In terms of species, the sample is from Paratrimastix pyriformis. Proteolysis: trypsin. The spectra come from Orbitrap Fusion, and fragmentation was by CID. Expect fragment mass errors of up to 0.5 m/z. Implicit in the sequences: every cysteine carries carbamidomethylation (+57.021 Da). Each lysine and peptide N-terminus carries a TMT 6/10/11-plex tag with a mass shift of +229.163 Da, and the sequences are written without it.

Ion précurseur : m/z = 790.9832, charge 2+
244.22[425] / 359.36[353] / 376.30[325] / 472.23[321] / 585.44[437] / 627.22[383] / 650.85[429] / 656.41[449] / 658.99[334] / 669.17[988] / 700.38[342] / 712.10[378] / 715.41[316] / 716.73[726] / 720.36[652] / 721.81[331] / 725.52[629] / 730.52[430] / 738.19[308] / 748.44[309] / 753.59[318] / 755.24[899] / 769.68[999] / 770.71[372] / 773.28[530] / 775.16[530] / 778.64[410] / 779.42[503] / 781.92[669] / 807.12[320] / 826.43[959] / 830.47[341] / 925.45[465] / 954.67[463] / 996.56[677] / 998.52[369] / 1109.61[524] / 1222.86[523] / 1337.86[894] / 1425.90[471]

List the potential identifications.
EILAVAQPLLER
Estimated probability: 0.99
Other possibilities: none in contention

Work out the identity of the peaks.
627.22,y(5)
755.24,y(6)
826.43,y(7)
925.45,y(8)
996.56,y(9)
1109.61,y(10)
1222.86,y(11)
359.36,b(1)
472.23,b(2)
585.44,b(3)
656.41,b(4)
954.67,b(7)
781.92,prec-H2O++

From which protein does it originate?
T-complex protein 1 subunit gamma (PAPYR_254, A0ABQ8UV95), residues 106 to 117.

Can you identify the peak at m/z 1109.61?
Peak m/z 1109.61 -> y(10): the last 10 residues (LAVAQPLLER), charge 1+.